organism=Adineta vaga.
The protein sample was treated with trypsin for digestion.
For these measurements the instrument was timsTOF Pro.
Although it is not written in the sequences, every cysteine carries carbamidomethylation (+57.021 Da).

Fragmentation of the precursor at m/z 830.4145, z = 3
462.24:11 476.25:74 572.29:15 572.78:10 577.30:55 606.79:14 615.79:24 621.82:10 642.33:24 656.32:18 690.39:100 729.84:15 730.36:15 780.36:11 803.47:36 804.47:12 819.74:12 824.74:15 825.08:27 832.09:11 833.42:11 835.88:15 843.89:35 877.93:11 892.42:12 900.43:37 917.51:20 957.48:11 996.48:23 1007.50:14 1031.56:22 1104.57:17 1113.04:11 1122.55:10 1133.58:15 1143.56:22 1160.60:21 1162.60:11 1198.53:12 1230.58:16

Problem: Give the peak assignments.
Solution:
476.25: y4
577.30: y5 +T
690.39: y6 +L
803.47: y7 +L
917.51: y8 +N
1031.56: y9 +N
1160.60: y10 +E
642.33: b5
996.48: b8 +PEQ
1143.56: b9 +F
1230.58: b10 +S
615.79: b10(2+)
729.84: b12(2+) +VE
843.89: b14(2+) +NN
900.43: b15(2+) +L
1007.50: b17(2+) +LT
572.29: y10-NH3(2+)
621.82: y11-NH3(2+)
1122.55: y19-NH3(2+)
606.79: b10-H2O(2+)
656.32: b11-H2O(2+)
824.74: precursor-NH3(3+)
462.24: int(QFSV)
825.08: precursor-NH3(3+) 13C

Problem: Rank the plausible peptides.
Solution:
  DIYLHPEQFSVENNLLTPTMK, 99%